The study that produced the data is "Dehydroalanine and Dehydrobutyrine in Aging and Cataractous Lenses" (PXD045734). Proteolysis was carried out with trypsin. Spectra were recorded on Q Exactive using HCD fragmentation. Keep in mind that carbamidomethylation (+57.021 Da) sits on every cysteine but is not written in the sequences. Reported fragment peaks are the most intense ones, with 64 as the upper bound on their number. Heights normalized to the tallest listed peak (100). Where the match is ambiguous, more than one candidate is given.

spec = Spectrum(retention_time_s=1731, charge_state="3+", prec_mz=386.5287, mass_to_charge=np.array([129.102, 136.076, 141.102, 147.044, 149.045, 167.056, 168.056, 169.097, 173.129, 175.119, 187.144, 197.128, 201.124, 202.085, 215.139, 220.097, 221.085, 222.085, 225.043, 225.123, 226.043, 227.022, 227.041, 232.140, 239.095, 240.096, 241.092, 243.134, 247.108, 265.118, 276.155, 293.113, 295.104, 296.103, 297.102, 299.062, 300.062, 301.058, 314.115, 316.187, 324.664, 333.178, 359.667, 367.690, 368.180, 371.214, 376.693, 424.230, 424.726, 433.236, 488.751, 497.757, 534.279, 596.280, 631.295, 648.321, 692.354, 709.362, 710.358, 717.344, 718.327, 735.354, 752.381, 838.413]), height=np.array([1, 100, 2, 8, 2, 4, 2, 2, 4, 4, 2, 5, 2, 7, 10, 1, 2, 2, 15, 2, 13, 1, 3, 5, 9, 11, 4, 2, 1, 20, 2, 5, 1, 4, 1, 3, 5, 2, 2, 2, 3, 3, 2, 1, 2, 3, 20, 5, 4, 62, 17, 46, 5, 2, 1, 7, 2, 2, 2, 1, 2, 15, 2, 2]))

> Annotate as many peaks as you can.
175.119 y1, 232.140 y2, 276.155 y4++, 333.178 y5++, 752.381 y6, 376.693 y6++, 433.236 y7++, 497.757 y8++, 293.113 b2, 371.214 y3-NH3, 534.279 y4-NH3, 648.321 y5-NH3, 324.664 y5-NH3++, 735.354 y6-NH3, 367.690 y6-H2O++, 368.180 y6-NH3++, 424.230 y7-H2O++, 424.726 y7-NH3++, 488.751 y8-H2O++, 265.118 a2, 173.129 LS-CO internal, 201.124 LS internal, 215.139 EL-CO internal, 225.123 EL-H2O internal, 243.134 EL internal, 136.076 imm(Y)

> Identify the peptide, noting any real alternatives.
YELSNYRGR
Assignment confidence: 99%

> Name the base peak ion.
The ion observed at m/z 136.076 is imm(Y). It represents the immonium ion of tyrosine.

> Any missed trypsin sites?
Count: 1. Location: after R7.

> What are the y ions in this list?
y1, y2, y4, y5, y6, y7 and y8.

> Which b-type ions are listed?
b2.